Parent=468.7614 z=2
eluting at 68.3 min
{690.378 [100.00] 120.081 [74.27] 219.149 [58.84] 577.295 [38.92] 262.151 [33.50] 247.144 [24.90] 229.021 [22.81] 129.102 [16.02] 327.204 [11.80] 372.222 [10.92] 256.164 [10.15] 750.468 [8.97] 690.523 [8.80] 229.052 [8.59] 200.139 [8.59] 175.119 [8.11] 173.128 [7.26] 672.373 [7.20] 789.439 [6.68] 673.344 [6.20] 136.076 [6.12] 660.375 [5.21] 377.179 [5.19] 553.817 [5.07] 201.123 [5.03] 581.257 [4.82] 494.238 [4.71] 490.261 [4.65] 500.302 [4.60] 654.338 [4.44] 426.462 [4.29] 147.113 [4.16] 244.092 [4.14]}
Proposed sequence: FVLSLDSR, 99%
Calculated monoisotopic mass: 935.5076 Da
Share of listed intensity explained: 70%
Cleavages seen: 7 of 7
Protein's organism: Homo sapiens
Matched peaks: imm(F) 120.081; LS-CO internal 173.128; y1 175.119; LS internal 201.123; a2 219.149; b2 247.144; y2 262.151; y3 377.179; y4 490.261; y5 577.295; y6-H2O 672.373; y6 690.378; y7 789.439

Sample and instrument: Taxon: Homo sapiens. Sarkosyl-insoluble pellets from frontal cortex of Alzheimer's disease brains were analysed by quantitative proteomics to measure amyloid-beta and tau peptides and their modifications. All runs are from AD brains; there is no control group. Sample details: material: frontal cortex; clinical group: Alzheimer's disease. Digestion of the proteins employed trypsin. The instrument was Orbitrap Eclipse, and the fragmentation method was HCD.